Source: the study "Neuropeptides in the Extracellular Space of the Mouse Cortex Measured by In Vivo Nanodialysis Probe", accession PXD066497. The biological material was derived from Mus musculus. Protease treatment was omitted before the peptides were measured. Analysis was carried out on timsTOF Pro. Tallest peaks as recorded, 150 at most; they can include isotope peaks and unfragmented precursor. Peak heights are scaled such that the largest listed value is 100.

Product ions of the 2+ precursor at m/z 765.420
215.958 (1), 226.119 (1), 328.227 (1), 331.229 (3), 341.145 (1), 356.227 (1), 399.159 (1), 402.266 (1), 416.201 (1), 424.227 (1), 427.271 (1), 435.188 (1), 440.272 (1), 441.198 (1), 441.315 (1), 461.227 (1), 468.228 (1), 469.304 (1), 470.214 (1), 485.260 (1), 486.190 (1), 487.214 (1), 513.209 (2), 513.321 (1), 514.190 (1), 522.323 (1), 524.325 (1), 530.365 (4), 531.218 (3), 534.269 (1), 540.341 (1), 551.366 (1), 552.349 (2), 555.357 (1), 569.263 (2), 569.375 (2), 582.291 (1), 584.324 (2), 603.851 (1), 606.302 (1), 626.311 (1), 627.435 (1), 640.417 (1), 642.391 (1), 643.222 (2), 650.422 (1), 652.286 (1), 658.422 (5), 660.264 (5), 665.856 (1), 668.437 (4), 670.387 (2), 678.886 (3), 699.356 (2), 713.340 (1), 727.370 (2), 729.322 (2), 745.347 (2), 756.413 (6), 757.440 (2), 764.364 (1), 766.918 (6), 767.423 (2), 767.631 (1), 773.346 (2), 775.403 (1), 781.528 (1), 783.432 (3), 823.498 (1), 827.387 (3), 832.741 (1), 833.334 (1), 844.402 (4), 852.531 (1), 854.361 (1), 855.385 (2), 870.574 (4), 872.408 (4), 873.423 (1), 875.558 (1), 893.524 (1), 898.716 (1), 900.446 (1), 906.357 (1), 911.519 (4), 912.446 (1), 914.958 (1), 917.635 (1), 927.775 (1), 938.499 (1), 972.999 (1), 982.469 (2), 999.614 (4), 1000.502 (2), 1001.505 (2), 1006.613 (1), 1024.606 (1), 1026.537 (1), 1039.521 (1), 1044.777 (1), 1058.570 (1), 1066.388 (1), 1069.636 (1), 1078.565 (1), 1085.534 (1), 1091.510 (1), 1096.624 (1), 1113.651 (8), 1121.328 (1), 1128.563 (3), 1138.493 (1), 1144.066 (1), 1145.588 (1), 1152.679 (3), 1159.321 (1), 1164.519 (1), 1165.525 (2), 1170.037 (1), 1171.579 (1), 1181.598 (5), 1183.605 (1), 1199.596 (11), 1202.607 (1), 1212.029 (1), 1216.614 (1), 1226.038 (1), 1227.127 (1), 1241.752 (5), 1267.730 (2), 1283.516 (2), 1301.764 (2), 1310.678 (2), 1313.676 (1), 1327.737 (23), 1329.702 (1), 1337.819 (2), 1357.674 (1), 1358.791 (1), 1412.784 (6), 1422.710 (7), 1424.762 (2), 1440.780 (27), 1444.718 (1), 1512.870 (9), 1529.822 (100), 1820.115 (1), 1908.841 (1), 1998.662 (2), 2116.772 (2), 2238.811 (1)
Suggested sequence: (ac)-MDKNELVQKAKLA - 0.99
Modifications: acetylation on the N-terminus
Share of listed intensity explained: 58%
Cleavages seen: 11 of 12
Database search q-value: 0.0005
Neutral mass: 1528.825 Da
Order taken from the database: K11-L12
Assigned peaks: {"1529.822": "parent", "1440.780": "b12", "1199.596": "b10", "1113.651": "y10", "756.413": "parent-18^2", "1412.784": "a12", "658.422": "y6", "1181.598": "b10-18", "1241.752": "y11", "660.264": "b5", "872.408": "b7", "999.614": "y9", "530.365": "y5", "870.574": "y8", "531.218": "b4", "331.229": "y3", "678.886": "y12^2", "1128.563": "b9", "1310.678": "b11-17", "773.346": "b6", "982.469": "b8-18", "745.347": "a6", "513.209": "b4-18", "670.387": "y12-17^2", "855.385": "b7-17", "487.214": "int(DKNE)", "441.315": "int(KAKL)", "402.266": "y4", "427.271": "y8-17^2", "514.190": "b4-17", "1096.624": "y10-17", "399.159": "b3-18", "356.227": "int(VQK)"}